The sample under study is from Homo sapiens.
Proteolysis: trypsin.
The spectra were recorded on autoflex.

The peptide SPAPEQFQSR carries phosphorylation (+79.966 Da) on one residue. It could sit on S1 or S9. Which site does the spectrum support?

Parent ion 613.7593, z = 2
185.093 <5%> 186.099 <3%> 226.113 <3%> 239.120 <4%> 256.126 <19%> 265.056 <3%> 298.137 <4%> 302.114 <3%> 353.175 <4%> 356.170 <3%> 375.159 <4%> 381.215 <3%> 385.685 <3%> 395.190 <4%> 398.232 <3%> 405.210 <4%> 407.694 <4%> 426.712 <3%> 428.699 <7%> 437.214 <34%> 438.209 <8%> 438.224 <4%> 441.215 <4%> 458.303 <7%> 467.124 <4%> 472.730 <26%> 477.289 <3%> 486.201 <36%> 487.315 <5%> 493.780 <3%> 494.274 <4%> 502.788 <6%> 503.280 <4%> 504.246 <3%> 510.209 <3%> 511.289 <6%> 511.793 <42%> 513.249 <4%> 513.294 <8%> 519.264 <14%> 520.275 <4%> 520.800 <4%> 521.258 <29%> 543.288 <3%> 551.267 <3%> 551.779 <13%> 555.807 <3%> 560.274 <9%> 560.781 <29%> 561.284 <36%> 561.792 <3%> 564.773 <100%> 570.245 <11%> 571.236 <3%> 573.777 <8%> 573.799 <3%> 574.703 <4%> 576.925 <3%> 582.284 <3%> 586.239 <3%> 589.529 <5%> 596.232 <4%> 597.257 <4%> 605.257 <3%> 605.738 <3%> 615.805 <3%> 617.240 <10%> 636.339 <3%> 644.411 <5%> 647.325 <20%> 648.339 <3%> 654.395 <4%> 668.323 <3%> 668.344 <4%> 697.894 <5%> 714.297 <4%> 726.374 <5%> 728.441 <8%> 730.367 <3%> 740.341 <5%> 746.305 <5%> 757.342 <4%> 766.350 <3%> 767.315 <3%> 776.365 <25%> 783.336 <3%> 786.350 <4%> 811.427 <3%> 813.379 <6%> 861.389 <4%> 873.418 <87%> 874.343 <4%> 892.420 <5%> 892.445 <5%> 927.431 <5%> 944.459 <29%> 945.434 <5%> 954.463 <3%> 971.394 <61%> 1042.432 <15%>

Looking at b(3) at 256.126, y(7)^2 at 486.201 and y(7) at 971.394, the match is with S9, not with S1. S9 is the site: SPAPEQFQS[Phospho]R.

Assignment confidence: almost certain
Annotated peaks:
564.77 → prec-H3PO4^2
873.42 → y(7)-H3PO4
971.39 → y(7)
486.20 → y(7)^2
437.21 → y(7)-H3PO4^2
521.26 → y(9)-H3PO4^2
944.46 → y(8)-H3PO4
472.73 → y(8)-H3PO4^2
776.37 → y(6)-H3PO4
647.33 → y(5)-H3PO4
256.13 → b(3)
1042.43 → y(8)
519.26 → y(4)-H3PO4
570.25 → y(9)^2
617.24 → y(4)
185.09 → b(2)
757.34 → b(7)
298.14 → internal APE
395.19 → internal PAPE
874.34 → y(6)